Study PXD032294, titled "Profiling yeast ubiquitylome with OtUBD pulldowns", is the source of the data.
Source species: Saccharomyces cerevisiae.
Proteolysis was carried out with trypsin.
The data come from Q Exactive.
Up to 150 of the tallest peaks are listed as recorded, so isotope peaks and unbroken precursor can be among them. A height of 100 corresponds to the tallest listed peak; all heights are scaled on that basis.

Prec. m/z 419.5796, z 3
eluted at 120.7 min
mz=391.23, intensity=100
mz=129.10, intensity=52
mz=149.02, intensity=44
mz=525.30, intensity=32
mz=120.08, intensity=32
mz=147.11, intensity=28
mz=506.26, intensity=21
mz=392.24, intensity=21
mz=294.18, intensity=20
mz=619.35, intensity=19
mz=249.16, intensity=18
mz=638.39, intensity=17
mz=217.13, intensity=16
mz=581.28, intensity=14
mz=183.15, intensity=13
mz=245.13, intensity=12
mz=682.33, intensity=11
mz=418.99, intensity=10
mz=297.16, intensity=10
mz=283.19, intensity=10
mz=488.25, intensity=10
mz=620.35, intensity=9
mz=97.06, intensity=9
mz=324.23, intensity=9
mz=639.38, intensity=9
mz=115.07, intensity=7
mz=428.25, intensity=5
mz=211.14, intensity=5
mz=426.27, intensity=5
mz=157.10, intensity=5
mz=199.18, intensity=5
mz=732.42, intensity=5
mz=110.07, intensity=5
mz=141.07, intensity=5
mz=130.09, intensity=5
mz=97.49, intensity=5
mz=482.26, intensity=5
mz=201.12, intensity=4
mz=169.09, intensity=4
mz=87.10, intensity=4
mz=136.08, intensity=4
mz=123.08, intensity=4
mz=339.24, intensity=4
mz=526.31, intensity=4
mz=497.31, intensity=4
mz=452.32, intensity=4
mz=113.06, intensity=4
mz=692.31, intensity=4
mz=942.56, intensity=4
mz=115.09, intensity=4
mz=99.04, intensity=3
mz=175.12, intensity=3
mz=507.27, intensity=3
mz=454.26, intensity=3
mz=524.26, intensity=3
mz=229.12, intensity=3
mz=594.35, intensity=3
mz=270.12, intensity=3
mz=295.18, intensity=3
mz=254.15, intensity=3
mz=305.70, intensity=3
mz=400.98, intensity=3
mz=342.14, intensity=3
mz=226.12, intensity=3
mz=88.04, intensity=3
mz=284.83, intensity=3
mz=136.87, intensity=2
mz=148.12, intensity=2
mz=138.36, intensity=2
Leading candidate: ADKPILLDPFK
Match confidence: 0.99
Could also be: n/a
Chemical formula: C60H97N13O16
Matched intensity: 68%
Cleavages seen: 7 of 10
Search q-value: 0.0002
Taxon: Saccharomyces cerevisiae
Order not fixed by the main ion series: A1-K3, P4-I5
Annotation:
88.04 → Imm-D
120.08 → Imm-F
129.10 → y_1-H2O
130.09 → y_1-NH3
147.11 → y_1
148.12 → y_1+i
183.15 → int PI-CO
201.12 → int LD-CO
211.14 → int PI
217.13 → int PF-CO
229.12 → int LD
245.13 → int PF
254.15 → b_5-H2O^2
294.18 → y_2
295.18 → y_2+i
297.16 → b_3-H2O
324.23 → int PIL
339.24 → int KPI
391.23 → y_3
392.24 → y_3+i
452.32 → int KPIL
454.26 → int DKPI
488.25 → y_4-H2O
497.31 → a_5
506.26 → y_4
525.30 → b_5
526.31 → b_5+i
619.35 → y_5
620.35 → y_5+i
638.39 → b_6
639.38 → b_6+i
732.42 → y_6
942.56 → y_8